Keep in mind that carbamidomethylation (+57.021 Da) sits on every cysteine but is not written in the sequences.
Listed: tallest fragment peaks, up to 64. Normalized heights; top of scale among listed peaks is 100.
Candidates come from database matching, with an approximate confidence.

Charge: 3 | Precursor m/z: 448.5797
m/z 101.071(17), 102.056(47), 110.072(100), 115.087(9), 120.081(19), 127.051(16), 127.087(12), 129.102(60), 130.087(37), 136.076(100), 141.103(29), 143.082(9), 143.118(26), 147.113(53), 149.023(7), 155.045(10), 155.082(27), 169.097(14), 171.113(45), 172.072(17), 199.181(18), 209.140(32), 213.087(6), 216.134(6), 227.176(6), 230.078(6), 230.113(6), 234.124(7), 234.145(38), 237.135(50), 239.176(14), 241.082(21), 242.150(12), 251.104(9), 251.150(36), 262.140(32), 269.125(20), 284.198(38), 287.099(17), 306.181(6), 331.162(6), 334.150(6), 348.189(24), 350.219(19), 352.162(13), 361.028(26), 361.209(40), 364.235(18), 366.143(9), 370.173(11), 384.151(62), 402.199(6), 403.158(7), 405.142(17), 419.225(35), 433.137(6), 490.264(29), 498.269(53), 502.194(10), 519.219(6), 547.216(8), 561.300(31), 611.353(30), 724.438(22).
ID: VALLQEEAAANSK
Conf.: very high
Modifications: none; Error: +6.0 ppm; Bond coverage: 8 of 12; Observed mass: 1342.717 Da
Fragment annotation: y_1 +K at 147.113; y_2 +S at 234.145; y_3 +N at 348.189; y_4 +A at 419.225; y_5 +A at 490.264; y_6 +A at 561.300; b_2 +VA at 171.113; b_3 +L at 284.198; y_1-H2O at 129.102; y_1-NH3 at 130.087; y_2-H2O at 216.134; y_3-NH3 at 331.162; y_4-NH3 at 402.199; a_2 at 143.118; immonium Q at 101.071; immonium E at 102.056
Likely co-fragmented peptide: APGNDYLLHVDK/3 at m/z 447.90, with b_2 at 169.097; y_2 at 262.140; y_3 at 361.209; y_4 at 498.269; y_5 at 611.353; y_6 at 724.438

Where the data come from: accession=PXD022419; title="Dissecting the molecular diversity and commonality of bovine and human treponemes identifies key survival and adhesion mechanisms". Proteolysis: trypsin. The instrument was Q Exactive.